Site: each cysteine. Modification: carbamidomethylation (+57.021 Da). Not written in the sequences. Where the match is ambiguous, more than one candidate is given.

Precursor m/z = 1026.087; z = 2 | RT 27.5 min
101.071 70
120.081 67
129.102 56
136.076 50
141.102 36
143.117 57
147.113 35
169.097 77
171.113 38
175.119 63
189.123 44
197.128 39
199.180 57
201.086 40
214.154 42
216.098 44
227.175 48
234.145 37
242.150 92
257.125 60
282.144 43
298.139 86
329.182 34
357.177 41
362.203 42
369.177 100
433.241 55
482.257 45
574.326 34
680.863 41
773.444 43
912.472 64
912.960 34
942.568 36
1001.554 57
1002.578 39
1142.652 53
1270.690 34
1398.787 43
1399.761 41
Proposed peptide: QLIQAVQQAEGVVLGAALSR
Chance of being right: 90%
Other possibilities: none
Modified residues: none
Chemical formula: C89H155N27O28
Theoretical neutral mass: 2050.1535 Da
Matched intensity: 25%
Backbone bonds with an ion: 7 of 19
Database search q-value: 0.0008
Measured neutral mass: 2050.159 Da
Order taken from the database: Q1-L2, I3-V6, A9-E10, G11-L14, G15-S19
Ion assignments:
101.071 70 a1
120.081 67 n/a
129.102 56 n/a
136.076 50 n/a
141.102 36 n/a
143.117 57 n/a
147.113 35 n/a
169.097 77 n/a
171.113 38 n/a
175.119 63 y1
189.123 44 n/a
197.128 39 n/a
199.180 57 n/a
201.086 40 n/a
214.154 42 a2
216.098 44 n/a
227.175 48 n/a
234.145 37 n/a
242.150 92 b2
257.125 60 n/a
282.144 43 n/a
298.139 86 n/a
329.182 34 n/a
357.177 41 internal AEGV
362.203 42 n/a
369.177 100 n/a
433.241 55 n/a
482.257 45 n/a
574.326 34 y6
680.863 41 n/a
773.444 43 n/a
912.472 64 n/a
912.960 34 n/a
942.568 36 y10
1001.554 57 n/a
1002.578 39 n/a
1142.652 53 y12
1270.690 34 y13
1398.787 43 y14
1399.761 41 n/a

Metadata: The peptides result from digestion with trypsin. Spectra from Q Exactive HF, fragmentation method HCD.